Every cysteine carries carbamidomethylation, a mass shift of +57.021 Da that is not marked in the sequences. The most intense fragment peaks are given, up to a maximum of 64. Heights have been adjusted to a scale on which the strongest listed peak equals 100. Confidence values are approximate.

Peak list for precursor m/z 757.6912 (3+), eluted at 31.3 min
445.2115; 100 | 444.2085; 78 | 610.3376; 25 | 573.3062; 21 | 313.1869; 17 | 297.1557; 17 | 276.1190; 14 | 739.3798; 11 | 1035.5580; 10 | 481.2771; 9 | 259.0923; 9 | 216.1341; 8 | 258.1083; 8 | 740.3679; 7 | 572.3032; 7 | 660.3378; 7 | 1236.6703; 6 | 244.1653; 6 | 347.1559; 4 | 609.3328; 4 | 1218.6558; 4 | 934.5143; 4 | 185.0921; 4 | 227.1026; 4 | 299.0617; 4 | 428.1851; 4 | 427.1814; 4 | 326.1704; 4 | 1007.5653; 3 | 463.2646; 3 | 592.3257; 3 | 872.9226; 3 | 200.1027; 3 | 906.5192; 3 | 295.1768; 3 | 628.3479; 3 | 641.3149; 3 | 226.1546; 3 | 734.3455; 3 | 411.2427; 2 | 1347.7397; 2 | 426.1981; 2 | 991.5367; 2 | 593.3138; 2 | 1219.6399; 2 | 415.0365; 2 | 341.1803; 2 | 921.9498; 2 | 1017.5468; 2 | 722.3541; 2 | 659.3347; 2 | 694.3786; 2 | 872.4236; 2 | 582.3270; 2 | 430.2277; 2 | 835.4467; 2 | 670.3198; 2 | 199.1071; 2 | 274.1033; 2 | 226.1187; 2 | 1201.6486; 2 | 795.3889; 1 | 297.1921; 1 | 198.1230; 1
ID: DSPEVYLGEPNKM(+15.99)HLDGEPK
Confidence: fairly confident
Formula: C98H151N25O35S; Calculated mass: 2270.0525 Da; Precursor error: -0.3 ppm; Matched intensity: 5%; Cleavages seen: 7 of 19; Protein match: NADPH--cytochrome P450 reductase (cprA, G0S5R5); Residues: 363-382; Organism: Chaetomium thermophilum; Neutral mass: 2270.052 Da; Order not fixed by the main ion series: D1-E4, Y6-L7, G8-E9, P10-M13, H14-D16, G17-E18, P19-K20
Fragment ions: 226.1546: y(2)-H2O; 244.1653: y(2); 430.2277: y(4); 641.3149: y(11)^2; 734.3455: y(13)^2; 795.3889: y(7); 872.4236: y(15)^2; 872.9226: y(15)^2 isotope; 921.9498: y(16)^2

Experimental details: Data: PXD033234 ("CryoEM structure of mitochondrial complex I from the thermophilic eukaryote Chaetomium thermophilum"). Sample origin: Thermochaetoides thermophila. Conditions of this sample: material: purified mitochondrial complex I. Enzyme: trypsin. The mass spectrometer used was Orbitrap Fusion Lumos, with HCD as the fragmentation method.